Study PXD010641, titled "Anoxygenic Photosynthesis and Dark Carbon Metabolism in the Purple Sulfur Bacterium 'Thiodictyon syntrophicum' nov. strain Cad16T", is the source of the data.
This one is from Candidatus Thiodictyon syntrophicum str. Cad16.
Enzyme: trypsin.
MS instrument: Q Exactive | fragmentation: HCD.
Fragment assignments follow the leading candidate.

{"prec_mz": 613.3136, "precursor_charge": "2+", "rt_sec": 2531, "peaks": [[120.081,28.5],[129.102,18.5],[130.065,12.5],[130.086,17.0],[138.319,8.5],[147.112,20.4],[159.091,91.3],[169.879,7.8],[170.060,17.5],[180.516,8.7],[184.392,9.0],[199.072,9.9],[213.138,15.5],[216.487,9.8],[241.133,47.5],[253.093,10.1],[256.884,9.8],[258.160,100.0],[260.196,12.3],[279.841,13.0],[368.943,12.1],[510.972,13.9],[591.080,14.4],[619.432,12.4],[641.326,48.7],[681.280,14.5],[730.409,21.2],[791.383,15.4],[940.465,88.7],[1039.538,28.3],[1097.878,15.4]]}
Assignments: y1 +K = 147.11, y2 +I = 260.20, y5 +HDE = 641.33, y8 +DAI = 940.47, y9 +V = 1039.54, y1-18 = 129.10, y1-17 = 130.09, a2 = 258.16, int(HD) = 253.09, W immonium = 159.09
Matches:
1. WVDAIHDEIK	0.99
Modifications: none; Molecular formula: C56H84N14O17; Calculated monoisotopic mass: 1224.6139 Da; Mass error: -1.0 ppm; Intensity explained: 58%; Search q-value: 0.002; Source protein: Pyruvate, phosphate dikinase (THSYN_04510, A0A2K8U4G1); Measured neutral mass: 1224.613 Da; Order taken from the database: D3-I5, H6-E8